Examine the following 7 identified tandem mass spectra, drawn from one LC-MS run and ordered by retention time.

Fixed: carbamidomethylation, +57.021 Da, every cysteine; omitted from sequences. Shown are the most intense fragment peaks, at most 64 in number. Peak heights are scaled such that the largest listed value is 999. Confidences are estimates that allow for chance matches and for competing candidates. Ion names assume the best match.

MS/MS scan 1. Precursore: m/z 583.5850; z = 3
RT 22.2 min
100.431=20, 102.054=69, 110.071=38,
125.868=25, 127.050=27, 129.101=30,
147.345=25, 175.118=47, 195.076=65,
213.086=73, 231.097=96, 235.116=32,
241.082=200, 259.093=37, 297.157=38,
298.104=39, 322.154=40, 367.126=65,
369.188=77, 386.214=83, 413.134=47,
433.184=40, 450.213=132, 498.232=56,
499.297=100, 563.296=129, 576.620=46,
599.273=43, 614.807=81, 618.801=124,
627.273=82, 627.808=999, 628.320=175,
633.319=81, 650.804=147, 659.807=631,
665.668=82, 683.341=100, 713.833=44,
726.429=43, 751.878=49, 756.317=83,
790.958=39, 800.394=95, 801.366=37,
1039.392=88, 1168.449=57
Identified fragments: 175.118 y1, 322.154 y2, 450.213 y3, 563.296 y4, 659.807 y10^2+, 259.093 b2, 386.214 y3-CH4SO, 433.184 y3-NH3, 499.297 y4-CH4SO, 627.808 y10-CH4SO^2+, 650.804 y10-H2O^2+, 241.082 b2-H2O, 298.104 b3-H2O, 413.134 b4-H2O, 1039.392 b9-H2O, 1168.449 b10-H2O, 102.054 a1, 231.097 a2, 369.188 internal DPR, 498.232 internal PRDE, 627.273 internal PRDEE, 756.317 internal PRDEEE
Suggested sequence: EEGDPRDEEELQM(ox)R
How sure: strong, 90%
Error: +0.7 ppm | Observed mass: 1747.733 Da

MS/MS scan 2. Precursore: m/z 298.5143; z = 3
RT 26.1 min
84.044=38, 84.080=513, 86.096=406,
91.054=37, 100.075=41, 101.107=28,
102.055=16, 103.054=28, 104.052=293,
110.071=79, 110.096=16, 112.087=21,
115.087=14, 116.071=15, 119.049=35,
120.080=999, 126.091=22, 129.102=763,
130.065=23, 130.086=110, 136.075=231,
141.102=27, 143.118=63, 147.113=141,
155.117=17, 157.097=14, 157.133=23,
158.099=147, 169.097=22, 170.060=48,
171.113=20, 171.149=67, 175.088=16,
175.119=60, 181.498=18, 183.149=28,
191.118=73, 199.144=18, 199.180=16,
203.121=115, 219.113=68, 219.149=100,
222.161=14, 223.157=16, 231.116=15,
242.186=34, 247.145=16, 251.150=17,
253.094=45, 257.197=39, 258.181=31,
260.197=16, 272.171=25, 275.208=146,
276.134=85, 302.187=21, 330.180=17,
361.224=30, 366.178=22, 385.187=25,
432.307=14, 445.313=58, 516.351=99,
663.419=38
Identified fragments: 147.113 y1, 275.208 y2, 445.313 y4, 516.351 y5, 663.419 y6, 231.116 b2, 129.102 y1-H2O, 130.086 y1-NH3, 257.197 y2-H2O, 258.181 y2-NH3, 203.121 a2, 143.118 internal GI-CO, 171.113 internal GI, 191.118 internal FA-CO, 219.113 internal FA, 219.149 internal VF-CO, 242.186 internal IK, 247.145 internal VF, 276.134 internal FAG, 84.080 imm K-NH3, 86.096 imm L/I, 101.107 imm K, 104.052 imm M, 120.080 imm F
Suggested sequence: MVFAGIKK
How sure: very strong, 99%
Error: +0.7 ppm | Observed mass: 892.521 Da

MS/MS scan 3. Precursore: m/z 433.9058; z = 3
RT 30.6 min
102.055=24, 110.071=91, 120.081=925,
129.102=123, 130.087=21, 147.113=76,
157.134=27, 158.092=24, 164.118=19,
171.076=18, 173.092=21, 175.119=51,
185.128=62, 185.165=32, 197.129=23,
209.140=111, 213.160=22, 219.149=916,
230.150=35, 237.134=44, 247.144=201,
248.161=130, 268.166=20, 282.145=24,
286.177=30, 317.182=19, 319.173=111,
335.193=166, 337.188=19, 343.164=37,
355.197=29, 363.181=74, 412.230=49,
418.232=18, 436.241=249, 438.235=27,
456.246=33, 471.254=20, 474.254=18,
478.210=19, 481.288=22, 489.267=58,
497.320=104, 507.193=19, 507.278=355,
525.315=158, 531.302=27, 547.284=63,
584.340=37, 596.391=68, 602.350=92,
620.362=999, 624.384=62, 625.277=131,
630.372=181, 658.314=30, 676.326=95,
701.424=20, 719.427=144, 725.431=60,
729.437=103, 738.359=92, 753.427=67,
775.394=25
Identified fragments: 175.119 y1, 319.173 y3, 547.284 y5, 676.326 y6, 775.394 y7, 412.230 b4, 525.315 b5, 624.384 b6, 753.427 b7, 158.092 y1-NH3, 658.314 y6-H2O, 237.134 b2-NH3, 497.320 a5, 596.391 a6, 725.431 a7, 102.055 imm E
Suggested sequence: RPGTLVEIDSGR
How sure: strong, 90%
Error: +1.0 ppm | Observed mass: 1298.696 Da

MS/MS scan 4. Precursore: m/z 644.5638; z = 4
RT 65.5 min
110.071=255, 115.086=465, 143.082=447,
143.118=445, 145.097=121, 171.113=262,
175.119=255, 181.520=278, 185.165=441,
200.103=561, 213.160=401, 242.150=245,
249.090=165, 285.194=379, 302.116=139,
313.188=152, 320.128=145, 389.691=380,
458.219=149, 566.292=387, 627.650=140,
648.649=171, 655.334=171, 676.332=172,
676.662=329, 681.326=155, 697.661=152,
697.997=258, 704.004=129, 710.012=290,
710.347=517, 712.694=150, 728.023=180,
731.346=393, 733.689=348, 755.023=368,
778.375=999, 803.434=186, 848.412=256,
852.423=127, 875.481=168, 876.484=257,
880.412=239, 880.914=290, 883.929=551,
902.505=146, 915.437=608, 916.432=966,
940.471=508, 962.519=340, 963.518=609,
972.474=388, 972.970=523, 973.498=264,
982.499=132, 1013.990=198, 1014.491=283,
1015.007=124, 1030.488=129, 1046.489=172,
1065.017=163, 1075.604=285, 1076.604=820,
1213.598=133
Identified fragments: 175.119 y1, 566.292 y4, 681.326 y5, 778.375 y6, 389.691 y6^2+, 915.437 y7, 458.219 y7^2+, 880.412 y14^2+, 972.474 y16^2+, 648.649 y16^3+, 697.661 y17^3+, 731.346 y18^3+, 755.023 y19^3+, 143.082 b2, 200.103 b3, 313.188 b4, 848.412 y14-CH4SO^2+, 940.471 y16-CH4SO^2+, 1046.489 b11-H2O, 115.086 a2, 285.194 a4, 242.150 internal AGL, 302.116 internal ATM(ox)-H2O, 320.128 internal ATM(ox), 110.071 imm H, 697.997 y17^3+ iso1, 880.914 y14^2+ iso1, 972.970 y16^2+ iso1
Suggested sequence: AAGLATM(ox)IATM(ox)RPDIDHPDEYVR
How sure: very strong, 99%
Error: +2.1 ppm | Observed mass: 2574.226 Da

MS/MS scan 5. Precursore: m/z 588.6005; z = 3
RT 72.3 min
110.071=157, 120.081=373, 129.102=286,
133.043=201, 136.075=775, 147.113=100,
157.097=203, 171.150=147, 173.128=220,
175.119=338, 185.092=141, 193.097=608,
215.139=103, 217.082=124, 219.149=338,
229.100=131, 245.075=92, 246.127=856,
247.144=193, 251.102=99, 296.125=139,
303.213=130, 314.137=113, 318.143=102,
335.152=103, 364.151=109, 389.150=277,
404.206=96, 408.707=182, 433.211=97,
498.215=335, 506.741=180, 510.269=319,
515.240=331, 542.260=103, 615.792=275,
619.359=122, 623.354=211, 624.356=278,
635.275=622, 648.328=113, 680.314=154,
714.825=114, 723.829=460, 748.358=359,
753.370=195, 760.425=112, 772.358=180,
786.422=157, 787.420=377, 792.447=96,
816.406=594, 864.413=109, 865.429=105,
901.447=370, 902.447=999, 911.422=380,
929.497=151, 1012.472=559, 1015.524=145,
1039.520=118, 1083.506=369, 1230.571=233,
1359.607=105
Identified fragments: 175.119 y1, 335.152 y2, 498.215 y3, 635.275 y4, 748.358 y5, 911.422 y6, 1012.472 y7, 506.741 y7^2+, 1083.506 y8, 542.260 y8^2+, 1230.571 y9, 615.792 y9^2+, 1359.607 y10, 680.314 y10^2+, 723.829 y11^2+, 772.358 y12^2+, 515.240 y12^3+, 318.143 b3, 714.825 y11-H2O^2+, 193.097 a2, 157.097 internal PS-CO, 185.092 internal PS, 217.082 internal SE, 296.125 internal PSE-H2O, 314.137 internal PSE, 364.151 internal SEF, 110.071 imm H, 120.081 imm F, 133.043 imm C(cam), 136.075 imm Y
Suggested sequence: GYPSEFATYLHYCR
How sure: very strong, 99%
Error: +1.3 ppm | Observed mass: 1762.780 Da
Likely also present: CLDYLSTFR [z=2] - 389.150 b3, 510.269 y4, 623.354 y5, 786.422 y6, 901.447 y7

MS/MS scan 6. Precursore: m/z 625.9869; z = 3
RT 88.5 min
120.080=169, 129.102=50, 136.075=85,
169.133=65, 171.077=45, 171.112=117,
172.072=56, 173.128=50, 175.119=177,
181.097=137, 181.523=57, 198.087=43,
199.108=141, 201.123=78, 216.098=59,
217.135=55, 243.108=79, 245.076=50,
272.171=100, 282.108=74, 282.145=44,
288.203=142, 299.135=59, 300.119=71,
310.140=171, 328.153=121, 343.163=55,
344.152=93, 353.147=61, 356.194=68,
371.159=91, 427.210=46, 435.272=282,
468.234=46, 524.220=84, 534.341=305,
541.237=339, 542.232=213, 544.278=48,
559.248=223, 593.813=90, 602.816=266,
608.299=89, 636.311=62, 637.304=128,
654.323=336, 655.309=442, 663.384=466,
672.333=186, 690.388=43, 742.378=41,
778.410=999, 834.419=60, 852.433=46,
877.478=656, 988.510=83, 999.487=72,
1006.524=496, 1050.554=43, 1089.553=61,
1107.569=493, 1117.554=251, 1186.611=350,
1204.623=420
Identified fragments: 175.119 y1, 288.203 y2, 435.272 y3, 534.341 y4, 663.384 y5, 778.410 y6, 877.478 y7, 1006.524 y8, 1107.569 y9, 1204.623 y10, 602.816 y10^2+, 216.098 b2, 559.248 b6, 672.333 b7, 988.510 y8-H2O, 1089.553 y9-H2O, 1186.611 y10-H2O, 593.813 y10-H2O^2+, 198.087 b2-H2O, 299.135 b3-H2O, 300.119 b3-NH3, 371.159 b4-NH3, 541.237 b6-H2O, 654.323 b7-H2O, 655.309 b7-NH3, 171.112 internal PT-CO, 172.072 internal GN, 181.097 internal PT-H2O, 199.108 internal PT, 243.108 internal AGN, 245.076 internal DE, 310.140 internal PTE-H2O, 328.153 internal PTE, 356.194 internal AGNL, 120.080 imm F
Suggested sequence: QSTAGNLPTEVDEVFLR
How sure: very strong, 99%
Error: +0.8 ppm | Observed mass: 1874.939 Da

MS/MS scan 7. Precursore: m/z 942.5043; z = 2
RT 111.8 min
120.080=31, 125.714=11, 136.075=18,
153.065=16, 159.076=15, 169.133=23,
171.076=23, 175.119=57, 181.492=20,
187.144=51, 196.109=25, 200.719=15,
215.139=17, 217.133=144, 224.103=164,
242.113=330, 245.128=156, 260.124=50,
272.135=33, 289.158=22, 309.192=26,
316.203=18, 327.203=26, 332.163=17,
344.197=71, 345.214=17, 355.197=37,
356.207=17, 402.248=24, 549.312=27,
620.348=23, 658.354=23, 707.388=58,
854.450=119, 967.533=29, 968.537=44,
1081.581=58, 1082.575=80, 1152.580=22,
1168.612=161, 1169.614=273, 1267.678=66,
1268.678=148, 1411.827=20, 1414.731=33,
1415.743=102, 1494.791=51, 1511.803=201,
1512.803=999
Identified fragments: 175.119 y1, 289.158 y2, 402.248 y3, 549.312 y4, 620.348 y5, 707.388 y6, 854.450 y7, 967.533 y8, 1081.581 y9, 1168.612 y10, 1267.678 y11, 1414.731 y12, 1511.803 y13, 159.076 b2, 260.124 b3, 272.135 y2-NH3, 1494.791 y13-NH3, 242.113 b3-H2O, 355.197 b4-H2O, 344.197 internal PFV, 658.354 internal PFVSNL, 120.080 imm F
Suggested sequence: ASTIPFVSNLFSAFLNR
How sure: very strong, 99%
Error: -0.0 ppm | Observed mass: 1882.994 Da

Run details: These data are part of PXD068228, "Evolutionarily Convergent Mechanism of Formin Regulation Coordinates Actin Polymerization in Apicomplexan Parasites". In terms of species, the sample is from Toxoplasma gondii ME49. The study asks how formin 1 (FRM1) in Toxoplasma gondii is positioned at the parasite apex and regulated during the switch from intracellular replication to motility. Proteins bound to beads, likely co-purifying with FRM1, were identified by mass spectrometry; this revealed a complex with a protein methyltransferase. Experimental condition: strain: ME49; extract: in-gel tryptic digest. Enzyme used for proteolysis: trypsin. Instrument used: Orbitrap Eclipse.